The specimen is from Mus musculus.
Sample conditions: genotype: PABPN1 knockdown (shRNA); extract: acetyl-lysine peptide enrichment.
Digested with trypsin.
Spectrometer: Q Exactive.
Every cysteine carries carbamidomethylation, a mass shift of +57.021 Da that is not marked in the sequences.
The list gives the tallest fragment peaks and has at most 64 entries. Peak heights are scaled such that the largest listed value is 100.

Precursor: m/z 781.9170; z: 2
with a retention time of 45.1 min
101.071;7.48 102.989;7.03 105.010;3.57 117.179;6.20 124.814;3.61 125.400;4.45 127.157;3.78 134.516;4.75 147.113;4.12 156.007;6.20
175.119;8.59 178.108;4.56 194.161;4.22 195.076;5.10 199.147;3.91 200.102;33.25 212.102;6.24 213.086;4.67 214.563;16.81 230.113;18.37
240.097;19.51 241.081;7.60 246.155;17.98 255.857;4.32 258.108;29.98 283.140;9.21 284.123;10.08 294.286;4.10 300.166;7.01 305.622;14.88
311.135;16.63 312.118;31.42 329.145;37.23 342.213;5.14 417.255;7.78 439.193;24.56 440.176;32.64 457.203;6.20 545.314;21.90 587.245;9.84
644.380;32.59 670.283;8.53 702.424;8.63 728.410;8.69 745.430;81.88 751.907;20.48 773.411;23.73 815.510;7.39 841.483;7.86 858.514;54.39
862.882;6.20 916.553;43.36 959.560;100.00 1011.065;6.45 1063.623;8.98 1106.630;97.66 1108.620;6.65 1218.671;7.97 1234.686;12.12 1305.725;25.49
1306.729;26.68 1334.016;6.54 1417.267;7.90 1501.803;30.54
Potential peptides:
  QEAQFTLTVQK(+43.01)AR | highly likely, 90%
Modifications: carbamylation on K11
Error: -1.2 ppm
Cleavages seen: 11 of 12
Species: Mus musculus
Observed mass: 1561.819 Da
Residues whose order the peaks leave open: Q1-E2
Peaks accounted for:
101.071;7.48[a1] 102.989;7.03[?] 105.010;3.57[?] 117.179;6.20[?] 124.814;3.61[?] 125.400;4.45[?] 127.157;3.78[?] 134.516;4.75[?] 147.113;4.12[?] 156.007;6.20[?]
175.119;8.59[y1] 178.108;4.56[?] 194.161;4.22[?] 195.076;5.10[?] 199.147;3.91[?] 200.102;33.25[int. AQ] 212.102;6.24[?] 213.086;4.67[?] 214.563;16.81[?] 230.113;18.37[a2]
240.097;19.51[b2-H2O] 241.081;7.60[b2-NH3] 246.155;17.98[y2] 255.857;4.32[?] 258.108;29.98[b2] 283.140;9.21[?] 284.123;10.08[?] 294.286;4.10[?] 300.166;7.01[int. QK(+43.01)] 305.622;14.88[?]
311.135;16.63[b3-H2O] 312.118;31.42[b3-NH3] 329.145;37.23[b3] 342.213;5.14[?] 417.255;7.78[y3] 439.193;24.56[b4-H2O] 440.176;32.64[b4-NH3] 457.203;6.20[b4] 545.314;21.90[y4] 587.245;9.84[b5-NH3]
644.380;32.59[y5] 670.283;8.53[?] 702.424;8.63[?] 728.410;8.69[y6-NH3] 745.430;81.88[y6] 751.907;20.48[?] 773.411;23.73[precursor-NH3(2+)] 815.510;7.39[?] 841.483;7.86[y7-NH3] 858.514;54.39[y7]
862.882;6.20[?] 916.553;43.36[?] 959.560;100.00[y8] 1011.065;6.45[?] 1063.623;8.98[?] 1106.630;97.66[y9] 1108.620;6.65[?] 1218.671;7.97[?] 1234.686;12.12[y10] 1305.725;25.49[y11]
1306.729;26.68[y11+i] 1334.016;6.54[?] 1417.267;7.90[?] 1501.803;30.54[?]